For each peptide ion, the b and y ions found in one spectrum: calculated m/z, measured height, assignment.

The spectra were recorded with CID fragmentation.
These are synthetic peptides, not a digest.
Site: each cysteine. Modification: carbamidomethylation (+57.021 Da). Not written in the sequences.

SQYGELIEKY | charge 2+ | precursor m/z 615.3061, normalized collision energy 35
182.081=20 "y1"
310.176=150 "y2"
439.219=160 "y3"
507.761=40 "y8^2"
524.769=30 "b9^2"
552.303=150 "y4"
565.225=80 "b5"
665.387=130 "y5"
678.309=100 "b6"
791.393=210 "b7"
794.429=50 "y6"
851.451=380 "y7"
920.436=290 "b8"
1014.514=999 "y8"
1048.531=150 "b9"

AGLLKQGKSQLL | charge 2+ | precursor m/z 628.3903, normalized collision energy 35
242.150=320 "b3"
245.186=50 "y2"
355.234=280 "b4"
373.245=50 "y3"
387.229=60 "y7^2"
398.756=20 "b8^2"
442.272=170 "b9^2"
451.277=110 "y8^2"
460.277=50 "y4"
483.329=120 "b5"
506.301=230 "b10^2"
507.819=200 "y9^2"
562.843=999 "b11^2"
564.361=330 "y10^2"
588.372=150 "y5"
592.872=200 "y11^2"
611.388=599 "b6"
645.393=280 "y6"
668.409=120 "b7"
773.452=260 "y7"
796.504=360 "b8"
883.536=260 "b9"
901.547=390 "y8"
1011.595=130 "b10"
1014.631=60 "y9"
1124.679=10 "b11"

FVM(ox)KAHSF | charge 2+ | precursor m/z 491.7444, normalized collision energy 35
166.086=108 "y1"
247.144=405 "b2"
253.118=351 "y2"
295.158=27 "y5^2"
365.689=162 "b6^2"
368.676=567 "y6^2"
390.177=135 "y3"
394.180=270 "b3"
409.205=945 "b7^2"
418.210=972 "y7^2"
461.214=189 "y4"
522.274=81 "b4"
589.309=351 "y5"
593.312=81 "b5"
730.370=459 "b6"
736.345=999 "y6"
817.403=54 "b7"
835.413=54 "y7"

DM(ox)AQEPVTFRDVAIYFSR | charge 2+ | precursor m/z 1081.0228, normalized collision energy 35
785.922=777 "y13^2"
855.472=444 "y7"
1023.509=999 "y17^2"
1306.573=222 "b11"

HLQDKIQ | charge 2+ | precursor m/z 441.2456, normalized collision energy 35
147.076=160 "y1"
251.150=999 "b2"
252.145=120 "y4^2"
260.160=160 "y2"
311.669=80 "b5^2"
368.211=999 "b6^2"
372.716=80 "y6^2"
379.209=160 "b3"
388.255=240 "y3"
494.236=440 "b4"
503.282=120 "y4"
622.331=759 "b5"
631.341=959 "y5"
735.415=559 "b6"
744.425=320 "y6"